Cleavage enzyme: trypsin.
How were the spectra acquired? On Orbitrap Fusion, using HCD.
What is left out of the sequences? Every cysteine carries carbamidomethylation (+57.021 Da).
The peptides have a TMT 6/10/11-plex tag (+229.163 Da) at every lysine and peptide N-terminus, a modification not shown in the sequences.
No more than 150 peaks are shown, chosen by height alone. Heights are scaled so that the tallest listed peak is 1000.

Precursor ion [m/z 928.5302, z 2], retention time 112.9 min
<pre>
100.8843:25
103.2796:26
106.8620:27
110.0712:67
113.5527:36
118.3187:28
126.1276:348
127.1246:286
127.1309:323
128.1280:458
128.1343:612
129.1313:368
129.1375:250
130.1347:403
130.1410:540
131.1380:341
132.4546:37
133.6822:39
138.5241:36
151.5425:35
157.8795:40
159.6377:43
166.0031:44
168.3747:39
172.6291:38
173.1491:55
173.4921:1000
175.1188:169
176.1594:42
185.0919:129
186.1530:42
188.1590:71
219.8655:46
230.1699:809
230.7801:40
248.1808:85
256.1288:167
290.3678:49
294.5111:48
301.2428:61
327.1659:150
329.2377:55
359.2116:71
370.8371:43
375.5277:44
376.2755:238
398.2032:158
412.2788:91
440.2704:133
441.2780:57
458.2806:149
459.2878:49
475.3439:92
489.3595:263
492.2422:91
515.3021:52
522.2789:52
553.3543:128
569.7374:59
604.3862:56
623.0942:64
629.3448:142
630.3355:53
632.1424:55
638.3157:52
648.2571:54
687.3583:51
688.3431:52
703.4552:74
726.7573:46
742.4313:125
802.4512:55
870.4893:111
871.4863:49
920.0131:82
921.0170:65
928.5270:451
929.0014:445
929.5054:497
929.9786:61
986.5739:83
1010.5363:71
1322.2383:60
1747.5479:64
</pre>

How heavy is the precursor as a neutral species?
1855.046 Da, i.e. (m/z − 1.00728) × 2.

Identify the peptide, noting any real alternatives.
VEGNLQGPEVDLK
Conf.: high, 99%

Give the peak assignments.
126.1276 = reporter ion, 127.1246 = reporter ion, 127.1309 = reporter ion, 128.1280 = reporter ion, 128.1343 = reporter ion, 129.1313 = reporter ion, 129.1375 = reporter ion, 130.1347 = reporter ion, 130.1410 = reporter ion, 131.1380 = reporter ion, 230.1699 = whole tag, 301.2428 = a(1)+, 329.2377 = b(1)+, 376.2755 = y(1)+, 440.2704 = b(2)-H2O+, 441.2780 = b(2)-H2O+ iso1, 458.2806 = b(2)+, 459.2878 = b(2)+ iso1, 489.3595 = y(2)+, 515.3021 = b(3)+, 604.3862 = y(3)+, 629.3448 = b(4)+, 703.4552 = y(4)+, 742.4313 = b(5)+, 870.4893 = b(6)+, 871.4863 = b(6)+ iso1, 920.0131 = p-NH3++, 928.5270 = p++, 986.5739 = y(7)+

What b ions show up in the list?
b1, b2, b3, b4, b5 and b6.

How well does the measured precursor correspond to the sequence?
The calculated value is m/z 928.5301, and the resulting error is +0.1 ppm.

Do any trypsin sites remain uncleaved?
Missed sites: 0.